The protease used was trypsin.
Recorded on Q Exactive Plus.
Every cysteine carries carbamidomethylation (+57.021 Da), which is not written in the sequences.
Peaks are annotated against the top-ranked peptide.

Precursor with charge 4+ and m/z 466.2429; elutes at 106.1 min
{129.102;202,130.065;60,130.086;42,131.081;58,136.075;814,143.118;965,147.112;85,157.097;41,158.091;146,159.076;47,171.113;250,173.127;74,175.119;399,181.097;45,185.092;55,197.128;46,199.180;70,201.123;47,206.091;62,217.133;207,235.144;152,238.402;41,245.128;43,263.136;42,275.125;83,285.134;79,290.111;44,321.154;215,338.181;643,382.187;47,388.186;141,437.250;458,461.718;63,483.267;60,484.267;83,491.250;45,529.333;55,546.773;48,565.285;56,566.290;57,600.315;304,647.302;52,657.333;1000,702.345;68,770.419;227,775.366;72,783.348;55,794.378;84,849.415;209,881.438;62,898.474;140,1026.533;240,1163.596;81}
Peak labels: 175.12 is y1+, 338.18 is y2+, 437.25 is y3+, 600.32 is y4+, 657.33 is y5+, 770.42 is y6+, 898.47 is y7+, 1026.53 is y8+, 1163.60 is y9+, 171.11 is b2+, 546.77 is b9++, 158.09 is y1-NH3+, 321.15 is y2-NH3+, 143.12 is a2+, 217.13 is internal-FP-CO, 245.13 is internal-FP, 275.13 is internal-HH, 285.13 is internal-FH, 382.19 is internal-PFH, 647.30 is internal-PFHHQ, 775.37 is internal-PFHHQQ, 136.08 is immonium Y
Putative IDs:
  GLFPFHHQQIGYVYR, probability 99%
Modifications: none; Theoretical neutral mass: 1860.9424 Da; Mass error: +0.1 ppm; Share of listed intensity explained: 74%; Cleavages seen: 10 of 14; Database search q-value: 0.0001; Observed mass: 1860.942 Da